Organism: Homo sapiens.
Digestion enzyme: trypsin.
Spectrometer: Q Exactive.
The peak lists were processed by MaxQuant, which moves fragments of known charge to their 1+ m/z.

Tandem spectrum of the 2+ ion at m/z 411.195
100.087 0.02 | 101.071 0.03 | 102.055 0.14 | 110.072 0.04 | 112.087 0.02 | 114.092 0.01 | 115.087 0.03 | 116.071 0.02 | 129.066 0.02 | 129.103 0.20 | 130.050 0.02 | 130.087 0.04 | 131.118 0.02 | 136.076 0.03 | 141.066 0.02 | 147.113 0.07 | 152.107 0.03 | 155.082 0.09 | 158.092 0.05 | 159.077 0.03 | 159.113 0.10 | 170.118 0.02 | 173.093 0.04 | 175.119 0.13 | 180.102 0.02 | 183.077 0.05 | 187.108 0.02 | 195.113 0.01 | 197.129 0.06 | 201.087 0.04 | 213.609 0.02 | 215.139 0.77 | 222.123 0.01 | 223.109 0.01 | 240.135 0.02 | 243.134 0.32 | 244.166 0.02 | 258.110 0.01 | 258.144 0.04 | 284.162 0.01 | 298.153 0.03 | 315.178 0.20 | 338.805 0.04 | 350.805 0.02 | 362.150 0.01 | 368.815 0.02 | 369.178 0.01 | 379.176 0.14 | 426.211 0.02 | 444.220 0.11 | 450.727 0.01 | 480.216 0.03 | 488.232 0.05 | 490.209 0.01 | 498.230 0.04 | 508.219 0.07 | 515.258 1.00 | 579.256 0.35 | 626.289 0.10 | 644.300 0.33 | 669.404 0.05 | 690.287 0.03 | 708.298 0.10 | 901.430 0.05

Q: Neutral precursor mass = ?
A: By the relation M = (m/z − 1.00728) × 2, M is 820.375 Da.

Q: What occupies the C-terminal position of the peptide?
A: Arginine [R].

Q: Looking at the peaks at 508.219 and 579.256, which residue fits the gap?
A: Between the peaks lies a gap of 71.037, matching alanine (A), for which the residue mass is 71.037.

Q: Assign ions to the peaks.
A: 175.119: y_1 | 379.176: y_3 | 508.219: y_4 | 579.256: y_5 | 708.298: y_6 | 243.134: b_2 | 158.092: y_1-NH3 | 315.178: y_3-CH4SO | 362.150: y_3-NH3 | 444.220: y_4-CH4SO | 490.209: y_4-H2O | 515.258: y_5-CH4SO | 644.300: y_6-CH4SO | 690.287: y_6-H2O | 215.139: a_2 | 258.110: int(AEG) | 102.055: imm. E | 112.087: imm. R-NH3

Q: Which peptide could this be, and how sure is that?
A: LEAEGM[Oxidation]R (very strong, 99%)

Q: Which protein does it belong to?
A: Helicase SRCAP (SRCAP, Q6ZRS2), residues 3071 to 3077.

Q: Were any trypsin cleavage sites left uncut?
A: No site was missed.